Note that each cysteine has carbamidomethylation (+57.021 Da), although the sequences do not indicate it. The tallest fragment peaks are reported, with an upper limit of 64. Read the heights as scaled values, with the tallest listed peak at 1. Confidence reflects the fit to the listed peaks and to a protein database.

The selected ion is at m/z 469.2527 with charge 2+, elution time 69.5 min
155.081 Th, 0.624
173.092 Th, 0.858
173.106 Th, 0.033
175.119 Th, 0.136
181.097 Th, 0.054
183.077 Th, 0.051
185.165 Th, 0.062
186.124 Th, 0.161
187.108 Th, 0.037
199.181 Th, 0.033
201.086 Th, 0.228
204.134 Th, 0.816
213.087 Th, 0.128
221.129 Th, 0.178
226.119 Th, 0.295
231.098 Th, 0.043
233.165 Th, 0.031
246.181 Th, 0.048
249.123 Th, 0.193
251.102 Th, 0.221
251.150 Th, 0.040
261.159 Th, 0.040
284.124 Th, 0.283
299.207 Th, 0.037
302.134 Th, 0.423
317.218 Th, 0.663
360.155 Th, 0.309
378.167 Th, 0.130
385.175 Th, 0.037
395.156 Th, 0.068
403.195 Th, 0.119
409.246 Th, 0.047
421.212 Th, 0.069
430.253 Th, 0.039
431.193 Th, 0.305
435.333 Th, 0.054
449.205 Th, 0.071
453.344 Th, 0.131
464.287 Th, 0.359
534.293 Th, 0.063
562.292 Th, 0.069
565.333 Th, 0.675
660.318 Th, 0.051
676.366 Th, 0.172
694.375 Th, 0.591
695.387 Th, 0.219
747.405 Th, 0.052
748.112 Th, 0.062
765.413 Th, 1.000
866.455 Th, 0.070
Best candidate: ATAETFLGK
ID confidence: almost certain
PTMs: none
Chemical formula: C42H68N10O14
Monoisotopic mass: 936.4916 Da
Mass error: -0.9 ppm
Explained intensity: 81%
Cleavages seen: 7 of 8
Neutral mass: 936.491 Da
Annotation: y7 at 765.413, b2 at 173.092, y2 at 204.134, y5 at 565.333, y3 at 317.218, b2-H2O at 155.081, y6 at 694.375, internal-TAE at 302.134, y4 at 464.287, internal-ETF-H2O at 360.155, b3-H2O at 226.119, internal-TAE-H2O at 284.124, internal-AE at 201.086, internal-TF at 249.123, internal-TF-CO at 221.129, y6-H2O at 676.366, y2-H2O at 186.124, internal-ETF at 378.167, internal-ET-H2O at 213.087, internal-AETF at 449.205, y8 at 866.455, y7-H2O at 747.405, internal-AE-H2O at 183.077, internal-ET at 231.098, internal-FL at 261.159, y2-NH3 at 187.108, y3-H2O at 299.207, internal-FL-CO at 233.165

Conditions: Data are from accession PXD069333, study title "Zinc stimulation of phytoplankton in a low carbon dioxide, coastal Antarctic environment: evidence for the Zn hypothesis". The sample: organism: marine phytoplankton community (marine metagenome); material: seawater particulate biomass on GFF filter; setting: coastal Antarctic surface ocean, shipboard incubation; treatment: unamended control. The proteins were cleaved with trypsin. Run on Orbitrap Fusion.